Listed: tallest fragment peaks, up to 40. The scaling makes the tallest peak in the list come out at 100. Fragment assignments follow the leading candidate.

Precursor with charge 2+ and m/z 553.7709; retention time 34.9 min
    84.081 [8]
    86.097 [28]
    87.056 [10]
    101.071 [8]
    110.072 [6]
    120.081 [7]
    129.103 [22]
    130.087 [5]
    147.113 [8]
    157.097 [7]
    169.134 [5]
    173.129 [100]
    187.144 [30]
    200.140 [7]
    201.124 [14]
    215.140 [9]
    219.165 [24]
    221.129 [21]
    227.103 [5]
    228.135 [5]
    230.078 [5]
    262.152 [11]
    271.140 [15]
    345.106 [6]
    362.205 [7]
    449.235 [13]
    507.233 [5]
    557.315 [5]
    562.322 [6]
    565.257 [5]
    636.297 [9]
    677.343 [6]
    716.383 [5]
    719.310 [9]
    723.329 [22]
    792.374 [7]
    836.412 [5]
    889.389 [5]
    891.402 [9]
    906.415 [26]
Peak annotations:
y_1: 147.113
y_3: 362.205
y_4: 449.235
y_5: 562.322
y_6: 677.343
y_7: 792.374
y_8: 906.415
b_2: 201.124
y_1-H2O: 129.103
y_1-NH3: 130.087
y_8-NH3: 889.389
a_2: 173.129
int(IN-CO): 200.140
int(IN): 228.135
int(ND): 230.078
int(NDD): 345.106
imm. K-NH3: 84.081
imm. L/I: 86.097
imm. N: 87.056
imm. Q: 101.071
Proposed peptide: SINDDISSQK
Confidence: 0.99
PTMs: none
Elemental formula: C44H75N13O20
Theoretical neutral mass: 1105.5251 Da
Precursor mass error: +1.9 ppm
Intensity explained: 58%
Species: Drosophila melanogaster
Order taken from the database: S1-I2, S8-Q9

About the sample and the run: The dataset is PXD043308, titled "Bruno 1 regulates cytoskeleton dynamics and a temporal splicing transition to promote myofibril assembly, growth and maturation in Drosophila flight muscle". The sample material stems from Drosophila melanogaster. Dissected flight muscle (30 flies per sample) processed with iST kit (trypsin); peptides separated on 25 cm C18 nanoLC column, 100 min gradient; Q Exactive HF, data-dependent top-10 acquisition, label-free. Recorded for this sample: material: flight muscle. The digest was prepared with trypsin. Instrument: Q Exactive HF; fragmentation: HCD.